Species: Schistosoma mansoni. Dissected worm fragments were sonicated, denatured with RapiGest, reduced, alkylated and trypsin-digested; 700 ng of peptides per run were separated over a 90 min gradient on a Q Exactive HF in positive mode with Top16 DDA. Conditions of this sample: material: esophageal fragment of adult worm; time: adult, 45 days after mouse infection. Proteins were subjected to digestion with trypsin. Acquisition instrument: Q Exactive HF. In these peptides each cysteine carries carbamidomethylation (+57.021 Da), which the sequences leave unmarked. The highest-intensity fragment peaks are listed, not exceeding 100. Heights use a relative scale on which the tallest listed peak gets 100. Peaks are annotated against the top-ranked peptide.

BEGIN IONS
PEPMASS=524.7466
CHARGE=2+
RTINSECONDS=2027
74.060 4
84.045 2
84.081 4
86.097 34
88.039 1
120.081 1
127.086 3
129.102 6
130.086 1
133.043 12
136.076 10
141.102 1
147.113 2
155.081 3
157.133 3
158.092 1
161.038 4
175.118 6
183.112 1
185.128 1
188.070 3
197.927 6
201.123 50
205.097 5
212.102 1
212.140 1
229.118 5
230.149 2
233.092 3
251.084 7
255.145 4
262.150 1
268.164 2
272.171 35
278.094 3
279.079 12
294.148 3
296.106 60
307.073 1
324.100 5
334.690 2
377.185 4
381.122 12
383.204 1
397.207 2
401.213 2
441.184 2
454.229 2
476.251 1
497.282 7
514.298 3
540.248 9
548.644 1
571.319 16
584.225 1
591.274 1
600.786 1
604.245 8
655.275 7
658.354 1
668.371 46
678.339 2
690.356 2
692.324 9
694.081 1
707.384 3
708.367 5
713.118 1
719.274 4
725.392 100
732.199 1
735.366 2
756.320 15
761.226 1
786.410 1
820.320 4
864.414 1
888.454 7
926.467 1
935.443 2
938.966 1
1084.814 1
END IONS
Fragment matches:
| m/z | ion |
|---|---|
| 175.118 | y1 |
| 272.171 | y2 |
| 401.213 | y3 |
| 514.298 | y4 |
| 571.319 | y5 |
| 668.371 | y6 |
| 334.690 | y6^2+ |
| 725.392 | y7 |
| 888.454 | y8 |
| 324.100 | b2 |
| 381.122 | b3 |
| 158.092 | y1-NH3 |
| 255.145 | y2-NH3 |
| 383.204 | y3-H2O |
| 707.384 | y7-H2O |
| 708.367 | y7-NH3 |
| 133.043 | a1 |
| 296.106 | a2 |
| 127.086 | GP-CO internal |
| 155.081 | GP internal |
| 212.102 | GPG internal |
| 268.164 | PGL internal |
| 397.207 | PGLE internal |
| 84.045 | immonium E-H2O |
| 86.097 | immonium L/I |
| 136.076 | immonium Y |
Candidates:
  CYGPGLEPR: very high
Formula: C45H69N13O14S | Precursor mass error: -2.0 ppm | Bond coverage: 8 of 8 | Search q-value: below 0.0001 | Neutral mass: 1047.479 Da | Residues the ladder does not order: none
Another precursor seems to contribute: DLTDYM(ox)M(ox)K, 2+, precursor 524.72. Ions: y1 147.113, b2 229.118, y2 294.148, y3 441.184, y4 604.245, y5 719.274, y6 820.320